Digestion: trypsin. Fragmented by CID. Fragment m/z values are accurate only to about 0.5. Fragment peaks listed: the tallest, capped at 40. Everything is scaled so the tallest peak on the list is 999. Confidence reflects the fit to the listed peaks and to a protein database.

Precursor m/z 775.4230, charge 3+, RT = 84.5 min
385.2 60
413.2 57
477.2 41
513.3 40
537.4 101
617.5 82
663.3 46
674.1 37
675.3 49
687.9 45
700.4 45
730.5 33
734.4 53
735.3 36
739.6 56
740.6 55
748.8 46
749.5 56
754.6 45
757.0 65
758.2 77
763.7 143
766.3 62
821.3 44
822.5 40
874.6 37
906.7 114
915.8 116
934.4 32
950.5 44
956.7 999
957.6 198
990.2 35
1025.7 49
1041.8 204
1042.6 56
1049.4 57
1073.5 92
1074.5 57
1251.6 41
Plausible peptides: {"GIGN(deam)GLPLGAVVTTPEIASVMAQK": "80%"}
Neutral mass: 2323.247 Da
Labelled peaks:
- 915.8: b20-18(2+)
- 906.7: y18(2+)
- 537.4: y10(2+)
- 1073.5: y10
- 617.5: b14-18(2+)
- 1074.5: y10 13C
- 739.6: b16(2+)
- 734.4: y7
- 1025.7: b22(2+)
- 663.3: y6
- 687.9: y13(2+)
- 950.5: b11
- 477.2: y4
- 1251.6: b14
- 513.3: b6
- 990.2: b21(2+)
- 730.5: b16-18(2+)